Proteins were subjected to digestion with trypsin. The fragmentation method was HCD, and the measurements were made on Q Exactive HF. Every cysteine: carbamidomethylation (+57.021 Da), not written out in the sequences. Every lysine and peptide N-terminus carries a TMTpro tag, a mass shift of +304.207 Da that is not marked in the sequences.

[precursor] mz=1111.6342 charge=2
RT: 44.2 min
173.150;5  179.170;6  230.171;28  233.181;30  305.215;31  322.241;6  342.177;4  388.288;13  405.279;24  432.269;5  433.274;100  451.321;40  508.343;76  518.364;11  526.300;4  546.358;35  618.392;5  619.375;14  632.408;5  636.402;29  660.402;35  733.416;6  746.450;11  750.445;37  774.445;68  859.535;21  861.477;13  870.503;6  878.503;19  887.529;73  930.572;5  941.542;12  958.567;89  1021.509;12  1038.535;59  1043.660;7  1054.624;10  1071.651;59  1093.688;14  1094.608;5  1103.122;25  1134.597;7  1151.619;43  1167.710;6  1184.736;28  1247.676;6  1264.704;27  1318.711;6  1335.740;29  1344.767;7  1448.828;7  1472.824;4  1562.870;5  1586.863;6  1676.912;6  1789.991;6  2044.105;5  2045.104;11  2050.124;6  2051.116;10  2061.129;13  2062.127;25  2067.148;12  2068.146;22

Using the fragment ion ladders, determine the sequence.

In neutral form, the 2+ precursor at m/z 1111.6342 has a mass of 2221.254 Da.

y ladder as read from the C-terminus, with water plus a proton (19.018) as the base:
y1 451.321: +432.303 = K(+304.21)
y2 508.343: +57.022 = G
y3 636.402: +128.059 = Q
y4 750.445: +114.043 = N
y5 878.503: +128.058 = Q
y6 1038.535: +160.032 = C(+57.02)
y7 1151.619: +113.084 = L/I
y8 1264.704: +113.085 = L/I
y9 1335.740: +71.036 = A
y10 1448.828: +113.088 = L/I
y11 1562.870: +114.042 = N
y12 1676.912: +114.042 = N
y13 1789.991: +113.079 = L/I
Beyond the last y ion, up to the whole peptide (MH+): 432.27 = Q with the terminal +304.21

b series, N-terminal residue first, counted from a proton (1.007):
b1 433.274: +432.267 = Q with the terminal +304.21
b2 546.358: +113.084 = L/I
b3 660.402: +114.044 = N
b4 774.445: +114.043 = N
b5 887.529: +113.084 = L/I
b6 958.567: +71.038 = A
b7 1071.651: +113.084 = L/I
b8 1184.736: +113.085 = L/I
b9 1344.767: +160.031 = C(+57.02)
b10 1472.824: +128.057 = Q
b11 1586.863: +114.039 = N
MH+ less water exceeds the last b ion by 617.39, corresponding to a gap, not read here

Assigned peptide QLNNLALLCQNQGK, theoretical mass 2221.250 Da. Note that the steps do not separate L from I.

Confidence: 99%
Explained peaks: 305.215 is whole tag | 342.177 is internal LNN | 405.279 is a1 | 433.274 is b1 | 451.321 is y1 | 508.343 is y2 | 518.364 is a2 | 546.358 is b2 | 618.392 is y3-H2O | 619.375 is y3-NH3 | 632.408 is a3 | 636.402 is y3 | 660.402 is b3 | 733.416 is y4-NH3 | 746.450 is a4 | 750.445 is y4 | 774.445 is b4 | 859.535 is a5 | 861.477 is y5-NH3 | 870.503 is b5-NH3 | 878.503 is y5 | 887.529 is b5 | 930.572 is a6 | 941.542 is b6-NH3 | 958.567 is b6 | 1021.509 is y6-NH3 | 1038.535 is y6 | 1043.660 is a7 | 1054.624 is b7-NH3 | 1071.651 is b7 | 1103.122 is precursor-NH3 2+ | 1134.597 is y7-NH3 | 1151.619 is y7 | 1167.710 is b8-NH3 | 1184.736 is b8 | 1247.676 is y8-NH3 | 1264.704 is y8 | 1318.711 is y9-NH3 | 1335.740 is y9 | 1344.767 is b9 | 1448.828 is y10 | 1472.824 is b10 | 1562.870 is y11 | 1586.863 is b11 | 1676.912 is y12 | 1789.991 is y13